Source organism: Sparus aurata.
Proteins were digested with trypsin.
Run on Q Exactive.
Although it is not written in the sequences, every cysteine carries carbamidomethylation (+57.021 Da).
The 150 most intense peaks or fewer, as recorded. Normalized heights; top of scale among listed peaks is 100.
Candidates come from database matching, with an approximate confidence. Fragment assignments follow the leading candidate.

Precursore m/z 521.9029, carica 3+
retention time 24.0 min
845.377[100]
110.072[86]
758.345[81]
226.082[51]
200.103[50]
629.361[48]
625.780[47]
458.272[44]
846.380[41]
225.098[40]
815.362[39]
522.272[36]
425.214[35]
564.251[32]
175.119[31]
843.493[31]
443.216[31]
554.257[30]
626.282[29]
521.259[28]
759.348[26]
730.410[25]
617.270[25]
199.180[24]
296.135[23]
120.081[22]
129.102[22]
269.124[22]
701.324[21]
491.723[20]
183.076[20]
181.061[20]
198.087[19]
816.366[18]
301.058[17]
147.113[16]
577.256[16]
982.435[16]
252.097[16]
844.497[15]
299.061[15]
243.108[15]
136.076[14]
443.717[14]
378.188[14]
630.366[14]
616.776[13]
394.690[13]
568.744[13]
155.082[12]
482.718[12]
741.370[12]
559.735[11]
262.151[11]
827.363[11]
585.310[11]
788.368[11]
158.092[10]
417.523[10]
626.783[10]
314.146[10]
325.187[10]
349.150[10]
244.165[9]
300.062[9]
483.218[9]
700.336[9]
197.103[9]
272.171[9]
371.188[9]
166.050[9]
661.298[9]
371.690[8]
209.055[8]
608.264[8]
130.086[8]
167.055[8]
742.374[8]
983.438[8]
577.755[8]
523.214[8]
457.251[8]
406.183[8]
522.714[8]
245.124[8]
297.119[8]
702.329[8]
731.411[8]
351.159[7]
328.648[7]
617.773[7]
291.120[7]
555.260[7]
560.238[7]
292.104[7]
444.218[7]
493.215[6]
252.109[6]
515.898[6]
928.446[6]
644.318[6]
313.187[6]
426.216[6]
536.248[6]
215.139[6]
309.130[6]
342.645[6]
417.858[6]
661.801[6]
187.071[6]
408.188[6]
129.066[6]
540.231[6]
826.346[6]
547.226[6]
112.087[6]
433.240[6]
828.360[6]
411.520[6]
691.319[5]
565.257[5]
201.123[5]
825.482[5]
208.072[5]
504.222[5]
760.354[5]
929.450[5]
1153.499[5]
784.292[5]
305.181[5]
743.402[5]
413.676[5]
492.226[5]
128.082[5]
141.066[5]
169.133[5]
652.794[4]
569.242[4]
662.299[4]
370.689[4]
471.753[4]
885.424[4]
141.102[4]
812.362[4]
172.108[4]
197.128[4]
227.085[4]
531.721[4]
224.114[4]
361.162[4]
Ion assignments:
y1 +R 175.119
y2 +S 262.151
y3 +Y 425.214
y4 +E 554.257
y5 +F 701.324
y6 +G 758.345
y7 +S 845.377
y8 +H 982.435
y8^2 491.723
y10 +GN 1153.499
y10^2 577.256
y11^2 +P 625.780
y11^3 417.523
y12^2 +A 661.298
b2 +QN 243.108
b3 +A 314.146
y1-NH3 158.092
y2-NH3 245.124
y3-NH3 408.188
y4-H2O 536.248
y7-H2O 827.363
y8-H2O^2 482.718
y9-NH3^2 540.231
y10-NH3^2 568.744
y11-H2O^2 616.776
y11-NH3^2 617.270
b2-H2O 225.098
b2-NH3 226.082
b3-H2O 296.135
b3-NH3 297.119
b6-H2O 564.251
precursor-H2O^3 515.898
internal-PG 155.082
internal-NH-CO 224.114
internal-NH 252.109
internal-PGN 269.124
internal-GNH 309.130
internal-PGNH 406.183
internal-PGNHS 493.215
immonium H 110.072
immonium R-NH3 112.087
immonium F 120.081
immonium Y 136.076
b2-NH3 13C 227.085
y11^3 13C 417.858
y3 13C 426.216
y8-H2O^2 13C 483.218
y8^2 13C 492.226
y4 13C 555.260
b6-H2O 13C 565.257
y10-NH3^2 13C 569.242
y10^2 13C 577.755
y11-NH3^2 13C 617.773
y11^2 13C 626.282
y11^2 13C2 626.783
y12^2 13C 661.801
y12^2 13C2 662.299
y5 13C 702.329
y6 13C 759.348
y6 13C2 760.354
y7-H2O 13C 828.360
y7 13C 846.380
y8 13C 983.438
Sequences that fit: {"QNAPGNHSGFEYSR": 0.99}
PTMs: none
Elemental formula: C66H94N22O23
Mass error: +0.4 ppm
Bond coverage: 11 of 13
Protein: Cystathionine gamma-lyase (CTH, A0A671Z3D7)
Position in protein: 53-66
Taxon: Sparus aurata
Observed mass: 1562.687 Da